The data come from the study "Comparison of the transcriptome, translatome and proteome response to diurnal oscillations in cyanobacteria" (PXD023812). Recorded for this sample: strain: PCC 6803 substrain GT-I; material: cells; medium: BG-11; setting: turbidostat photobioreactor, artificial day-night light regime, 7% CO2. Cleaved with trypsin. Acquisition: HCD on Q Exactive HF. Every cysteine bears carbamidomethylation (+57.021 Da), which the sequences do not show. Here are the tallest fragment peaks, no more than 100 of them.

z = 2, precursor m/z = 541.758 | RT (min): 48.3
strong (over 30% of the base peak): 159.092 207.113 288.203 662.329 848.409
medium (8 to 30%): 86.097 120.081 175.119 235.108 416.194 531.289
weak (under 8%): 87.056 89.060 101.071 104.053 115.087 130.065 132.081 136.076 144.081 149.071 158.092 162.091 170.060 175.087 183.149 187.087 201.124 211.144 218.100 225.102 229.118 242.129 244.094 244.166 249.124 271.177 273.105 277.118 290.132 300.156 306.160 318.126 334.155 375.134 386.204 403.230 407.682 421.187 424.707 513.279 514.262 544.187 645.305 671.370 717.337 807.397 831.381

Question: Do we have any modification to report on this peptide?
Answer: The answer is no.

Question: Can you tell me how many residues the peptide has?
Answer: Its length is 8 residues.

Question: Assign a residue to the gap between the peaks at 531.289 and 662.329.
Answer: Gap: 131.040 | Match: methionine (M) | Residue mass: 131.040

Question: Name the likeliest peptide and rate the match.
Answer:
#1 SFWMQDLR, probability 99%

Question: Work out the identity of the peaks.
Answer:
m/z 86.097: Imm-L/I
m/z 101.071: Imm-Q
m/z 104.053: Imm-M
m/z 120.081: Imm-F
m/z 158.092: y1-NH3
m/z 159.092: Imm-W
m/z 175.119: y1
m/z 201.124: DL-CO internal
m/z 207.113: a2
m/z 229.118: DL internal
m/z 235.108: b2
m/z 244.094: QD internal
m/z 271.177: y2-NH3
m/z 288.203: y2
m/z 290.132: WM-CO internal
m/z 306.160: FW-CO internal
m/z 318.126: WM internal
m/z 334.155: FW internal
m/z 375.134: MQD internal
m/z 386.204: y3-NH3
m/z 403.230: y3
m/z 416.194: y6-NH3++
m/z 421.187: b3
m/z 424.707: y6++
m/z 513.279: y4-H2O
m/z 514.262: y4-NH3
m/z 531.289: y4
m/z 645.305: y5-NH3
m/z 662.329: y5
m/z 831.381: y6-NH3
m/z 848.409: y6

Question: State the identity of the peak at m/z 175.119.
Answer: The annotation at m/z 175.119 is y1, which stands for the last residue (R), charge 1+.

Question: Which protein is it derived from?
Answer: Slr0600 protein (slr0600, P74746), residues 51 to 58.

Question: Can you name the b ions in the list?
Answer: b2 and b3.

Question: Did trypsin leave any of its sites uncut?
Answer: None.